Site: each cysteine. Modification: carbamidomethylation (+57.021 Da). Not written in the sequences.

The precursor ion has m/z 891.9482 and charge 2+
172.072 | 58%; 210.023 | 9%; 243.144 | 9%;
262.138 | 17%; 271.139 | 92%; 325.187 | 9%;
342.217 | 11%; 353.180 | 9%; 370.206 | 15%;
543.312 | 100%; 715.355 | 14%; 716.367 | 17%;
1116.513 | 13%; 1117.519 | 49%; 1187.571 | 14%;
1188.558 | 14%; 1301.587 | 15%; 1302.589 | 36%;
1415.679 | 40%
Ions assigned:
ion	m/z
y2 +DK	262.138
y5 +PAI	543.312
y7 +GD	715.355
b2 +GN	172.072
b3 +V	271.139
b4 +V	370.206
b4-NH3	353.180
a3	243.144
Interpretation: GNVVLNAGDDIGDPAIDK
Estimated confidence: high, 90%
Mods: none
Matched intensity: 58%
Bonds covered: 6 of 17
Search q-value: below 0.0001
Source protein: DNA-directed RNA polymerase subunit beta' (rpoC, A0A9R0U633)
Protein's organism: Amycolatopsis mediterranei

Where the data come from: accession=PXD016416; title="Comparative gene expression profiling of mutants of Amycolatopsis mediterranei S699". The sample was sourced from Amycolatopsis mediterranei S699. Recorded for this sample: material: cells. Proteins were digested with trypsin. Recorded on Q Exactive.